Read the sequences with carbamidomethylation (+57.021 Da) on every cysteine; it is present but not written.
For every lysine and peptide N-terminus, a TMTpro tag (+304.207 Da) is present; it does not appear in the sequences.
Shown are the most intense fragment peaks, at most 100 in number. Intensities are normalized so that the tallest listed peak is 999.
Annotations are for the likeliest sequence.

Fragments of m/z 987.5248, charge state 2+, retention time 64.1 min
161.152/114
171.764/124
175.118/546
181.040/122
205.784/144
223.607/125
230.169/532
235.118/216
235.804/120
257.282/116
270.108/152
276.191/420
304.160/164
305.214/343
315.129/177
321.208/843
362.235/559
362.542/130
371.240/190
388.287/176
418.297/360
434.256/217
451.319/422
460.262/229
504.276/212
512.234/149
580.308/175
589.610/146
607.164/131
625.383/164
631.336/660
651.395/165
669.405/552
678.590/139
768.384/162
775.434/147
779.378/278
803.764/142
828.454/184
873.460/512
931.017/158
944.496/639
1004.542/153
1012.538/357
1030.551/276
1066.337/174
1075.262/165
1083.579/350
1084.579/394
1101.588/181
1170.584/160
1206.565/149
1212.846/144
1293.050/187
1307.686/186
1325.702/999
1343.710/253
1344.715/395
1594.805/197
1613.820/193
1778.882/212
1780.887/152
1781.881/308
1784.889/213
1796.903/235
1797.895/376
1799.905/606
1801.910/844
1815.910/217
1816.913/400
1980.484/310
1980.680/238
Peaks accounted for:
y1 +R: 175.12
y2 +E: 304.16
y4 +IS: 504.28
y9: 1030.55
y10 +A: 1101.59
y12 +LE: 1343.71
b1 +G: 362.24
b4 +PGD: 631.34
b6 +LE: 873.46
b7 +A: 944.50
y9-H2O: 1012.54
y10-H2O: 1083.58
y12-H2O: 1325.70
y15-H2O: 1594.81
int(PGD): 270.11
int(P[Oxidation]SN): 315.13
int(PGDLE): 512.23
whole tag: 305.21
y10-H2O isotope: 1084.58
y12 isotope: 1344.72
Suggested sequence: GPGDLEAP[Oxidation]SNLVISER 35%; or other 65%

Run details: Taxonomy: Homo sapiens. Sample conditions: strain: IMR-90; material: lung fibroblast culture supernatant (secretome); method: TMT multiplexed, Orbitrap Fusion Lumos; extract: tryptic peptides. Protein cleavage by trypsin.